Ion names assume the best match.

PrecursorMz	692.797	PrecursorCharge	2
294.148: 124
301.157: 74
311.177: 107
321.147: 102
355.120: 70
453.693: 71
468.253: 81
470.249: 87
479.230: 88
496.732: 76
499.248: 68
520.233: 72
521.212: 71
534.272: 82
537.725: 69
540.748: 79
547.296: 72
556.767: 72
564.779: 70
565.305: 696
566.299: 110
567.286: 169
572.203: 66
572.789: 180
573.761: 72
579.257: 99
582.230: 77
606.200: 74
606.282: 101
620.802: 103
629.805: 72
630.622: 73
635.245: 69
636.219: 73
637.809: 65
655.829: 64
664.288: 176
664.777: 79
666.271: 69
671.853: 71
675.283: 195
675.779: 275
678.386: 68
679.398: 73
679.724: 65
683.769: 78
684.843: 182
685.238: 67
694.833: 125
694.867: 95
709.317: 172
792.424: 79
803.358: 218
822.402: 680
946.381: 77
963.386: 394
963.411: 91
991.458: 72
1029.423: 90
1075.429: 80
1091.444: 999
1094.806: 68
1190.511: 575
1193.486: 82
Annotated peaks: 664.288 is y10++, 803.358 is y6, 963.386 is y7, 1091.444 is y8, 1190.511 is y9
What it could be:
  GHVQC[Carbamidomethyl]SNTYYR (confident)
Modified residues: carbamidomethylation on C5; Formula: C58H85N19O19S; Calculated mass: 1383.5990 Da; Bond coverage: 5 of 10; Precursor neutral mass: 1383.579 Da; Residues whose order the peaks leave open: S6-R11

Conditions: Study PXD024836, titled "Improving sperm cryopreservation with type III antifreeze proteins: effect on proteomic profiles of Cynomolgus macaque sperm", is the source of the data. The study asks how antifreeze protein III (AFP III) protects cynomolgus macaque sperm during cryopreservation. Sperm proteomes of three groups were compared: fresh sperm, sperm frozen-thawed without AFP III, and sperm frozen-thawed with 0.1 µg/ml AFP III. enzyme=trypsin. Run on timsTOF Pro.